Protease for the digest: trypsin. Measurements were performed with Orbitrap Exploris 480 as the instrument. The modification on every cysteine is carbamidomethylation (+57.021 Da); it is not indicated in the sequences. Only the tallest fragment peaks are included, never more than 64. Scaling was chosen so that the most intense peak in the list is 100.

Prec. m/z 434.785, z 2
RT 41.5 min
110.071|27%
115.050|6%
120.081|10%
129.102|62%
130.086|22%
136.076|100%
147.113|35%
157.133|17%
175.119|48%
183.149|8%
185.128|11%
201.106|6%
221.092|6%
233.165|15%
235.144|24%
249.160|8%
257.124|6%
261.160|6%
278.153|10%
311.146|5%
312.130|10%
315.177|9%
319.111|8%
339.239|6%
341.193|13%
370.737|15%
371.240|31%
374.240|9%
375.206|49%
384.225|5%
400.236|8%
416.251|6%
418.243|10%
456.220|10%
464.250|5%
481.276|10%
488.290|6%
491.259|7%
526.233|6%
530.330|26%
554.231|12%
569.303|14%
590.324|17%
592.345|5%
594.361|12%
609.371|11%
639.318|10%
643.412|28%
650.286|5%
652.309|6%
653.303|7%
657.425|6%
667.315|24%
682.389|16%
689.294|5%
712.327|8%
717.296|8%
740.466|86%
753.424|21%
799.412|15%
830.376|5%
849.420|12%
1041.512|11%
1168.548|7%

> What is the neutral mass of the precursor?
A neutral mass of 867.555 Da follows from (m/z − 1.00728) × 2.

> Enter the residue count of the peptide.
Number of residues: 8.

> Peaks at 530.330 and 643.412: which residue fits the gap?
A difference of 113.082 is observed; it matches leucine or isoleucine (L/I), residue mass 113.084.

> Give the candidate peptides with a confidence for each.
KPLGVNIK (99%)

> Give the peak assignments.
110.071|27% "unknown"
115.050|6% "unknown"
120.081|10% "unknown"
129.102|62% "y(1)-18"
130.086|22% "y(1)-17"
136.076|100% "unknown"
147.113|35% "y(1)"
157.133|17% "unknown"
175.119|48% "unknown"
183.149|8% "unknown"
185.128|11% "unknown"
201.106|6% "unknown"
221.092|6% "unknown"
233.165|15% "unknown"
235.144|24% "unknown"
249.160|8% "unknown"
257.124|6% "unknown"
261.160|6% "unknown"
278.153|10% "unknown"
311.146|5% "unknown"
312.130|10% "unknown"
315.177|9% "unknown"
319.111|8% "unknown"
339.239|6% "b(3)"
341.193|13% "unknown"
370.737|15% "y(7)(2+)"
371.240|31% "unknown"
374.240|9% "y(3)"
375.206|49% "unknown"
384.225|5% "internal LGVN"
400.236|8% "unknown"
416.251|6% "unknown"
418.243|10% "unknown"
456.220|10% "unknown"
464.250|5% "unknown"
481.276|10% "internal PLGVN"
488.290|6% "unknown"
491.259|7% "unknown"
526.233|6% "unknown"
530.330|26% "y(5)"
554.231|12% "unknown"
569.303|14% "unknown"
590.324|17% "unknown"
592.345|5% "b(6)-17"
594.361|12% "internal PLGVNI"
609.371|11% "b(6)"
639.318|10% "unknown"
643.412|28% "y(6)"
650.286|5% "unknown"
652.309|6% "unknown"
653.303|7% "unknown"
657.425|6% "unknown"
667.315|24% "unknown"
682.389|16% "unknown"
689.294|5% "unknown"
712.327|8% "unknown"
717.296|8% "unknown"
740.466|86% "y(7)"
753.424|21% "unknown"
799.412|15% "unknown"
830.376|5% "unknown"
849.420|12% "unknown"
1041.512|11% "unknown"
1168.548|7% "unknown"
Probably mixed in: VYGGQSSHIPMK/3 at m/z 435.22, with y(2) 278.153, y(3) 375.206, y(4) 488.290, y(7) 799.412, y(10) 1041.512